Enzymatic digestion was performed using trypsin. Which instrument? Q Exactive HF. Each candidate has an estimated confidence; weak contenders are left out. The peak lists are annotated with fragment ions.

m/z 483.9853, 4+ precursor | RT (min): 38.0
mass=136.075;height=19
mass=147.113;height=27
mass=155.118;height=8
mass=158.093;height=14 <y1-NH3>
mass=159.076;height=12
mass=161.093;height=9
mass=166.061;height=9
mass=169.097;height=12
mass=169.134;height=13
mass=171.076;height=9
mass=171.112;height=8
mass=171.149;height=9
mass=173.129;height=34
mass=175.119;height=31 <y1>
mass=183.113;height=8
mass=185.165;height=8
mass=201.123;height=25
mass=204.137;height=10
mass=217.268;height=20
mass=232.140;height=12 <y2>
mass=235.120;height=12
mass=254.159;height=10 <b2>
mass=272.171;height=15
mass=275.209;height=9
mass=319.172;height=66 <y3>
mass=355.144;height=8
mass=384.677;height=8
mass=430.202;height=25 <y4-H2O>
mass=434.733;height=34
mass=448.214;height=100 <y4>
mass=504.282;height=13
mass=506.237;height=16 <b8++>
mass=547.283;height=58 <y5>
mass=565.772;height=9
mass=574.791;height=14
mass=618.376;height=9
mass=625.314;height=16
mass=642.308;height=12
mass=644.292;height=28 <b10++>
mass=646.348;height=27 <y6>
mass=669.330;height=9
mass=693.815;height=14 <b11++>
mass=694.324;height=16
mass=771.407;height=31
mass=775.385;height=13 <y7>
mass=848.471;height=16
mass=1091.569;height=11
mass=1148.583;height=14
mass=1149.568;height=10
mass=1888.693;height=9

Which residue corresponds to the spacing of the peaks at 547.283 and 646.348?
gap=99.065; residue=valine (V); residue mass=99.068

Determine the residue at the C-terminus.
Arginine (R).

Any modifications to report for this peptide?
Yes - oxidation on M3.

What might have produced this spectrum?
RPM(+15.99)KDETHFEVVESGR - 99%

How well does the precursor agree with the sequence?
Computed m/z 483.9863, giving -2.0 ppm error.

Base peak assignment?
The peak at m/z 448.214 comes from y4, that is, the last 4 residues (ESGR), charge 1+.

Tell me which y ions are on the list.
y1, y2, y3, y4, y5, y6 and y7.

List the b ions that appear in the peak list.
b2, b8, b10 and b11.